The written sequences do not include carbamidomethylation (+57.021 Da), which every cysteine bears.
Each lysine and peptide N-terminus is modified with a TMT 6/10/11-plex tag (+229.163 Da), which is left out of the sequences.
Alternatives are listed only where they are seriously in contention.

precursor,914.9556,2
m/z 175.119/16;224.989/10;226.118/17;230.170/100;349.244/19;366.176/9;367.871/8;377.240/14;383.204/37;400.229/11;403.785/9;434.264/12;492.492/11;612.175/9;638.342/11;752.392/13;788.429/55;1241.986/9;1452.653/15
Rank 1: FGGFNSSDTVTSPQR (confident)
Formula: C76[13C]4H122N21[15N]O27; Explained intensity: 83%; Bond coverage: 7 of 14; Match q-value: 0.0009; From protein: Proto-oncogene tyrosine-protein kinase Src (SRC, P12931); Peptide ends: one end was not made by the enzyme; Order not fixed by the main ion series: G3-F4, S6-D8, T9-S12, P13-Q14
Assigned peaks:
- 230.170: whole tag
- 788.429: y7
- 383.204: y3-NH3
- 349.244: a1
- 226.118: internal PQ
- 175.119: y1
- 1452.653: y14
- 377.240: b1
- 752.392: b5
- 434.264: b2
- 638.342: b4
- 400.229: y3

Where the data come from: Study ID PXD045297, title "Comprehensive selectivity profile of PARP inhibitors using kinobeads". organism=Homo sapiens. Experimental condition: material: lysate mix of HEK293, K-562, HepG2 cells and placenta; method: kinobeads pull-down, TMT labelled. Protease for the digest: trypsin.